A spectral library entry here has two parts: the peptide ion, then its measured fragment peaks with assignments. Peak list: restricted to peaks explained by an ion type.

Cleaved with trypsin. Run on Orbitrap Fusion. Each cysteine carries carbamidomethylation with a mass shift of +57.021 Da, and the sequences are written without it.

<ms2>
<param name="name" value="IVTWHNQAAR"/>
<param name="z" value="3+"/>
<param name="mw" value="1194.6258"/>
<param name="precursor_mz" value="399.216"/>
<mzs>84.045 86.097 101.071 110.071 158.092 159.091 173.128 175.118 185.164 201.123 213.159 246.156 252.108 260.139 288.133 317.192 324.144 340.168 348.679 425.190 433.206 441.719 445.253 492.241 542.270 559.293 696.351 882.431</mzs>
<intensities>38 999 24 334 32 120 26 122 284 32 44 73 28 108 31 30 35 23 316 34 67 56 54 56 35 239 218 33</intensities>
<assignment>"imm Q-NH3" "imm L/I" "imm Q" "imm H" "y1-NH3" "imm W" "int. VT-CO" "y1" "a2" "int. VT" "b2" "y2" "int. HN" "int. TW-CO" "int. TW" "y3" "int. WH" "y6-NH3++" "y6++" "int. TWH" "y7-NH3++" "y7++" "y4" "y8++" "y5-NH3" "y5" "y6" "y7"</assignment>
</ms2>
Conf.: 0.99

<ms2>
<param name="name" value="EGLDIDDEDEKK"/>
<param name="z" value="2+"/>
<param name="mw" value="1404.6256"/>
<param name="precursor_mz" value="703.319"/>
<mzs>129.102 130.086 147.112 169.061 187.071 275.207 282.144 286.139 360.102 397.167 763.346 878.370 991.453 1106.470</mzs>
<intensities>999 190 117 116 510 180 425 104 149 606 180 977 406 373</intensities>
<assignment>"y1-H2O" "y1-NH3" "y1" "b2-H2O" "b2" "y2" "b3-H2O" "int. GLD" "int. DDE" "b4-H2O" "y6" "y7" "y8" "y9"</assignment>
</ms2>
Conf.: 0.99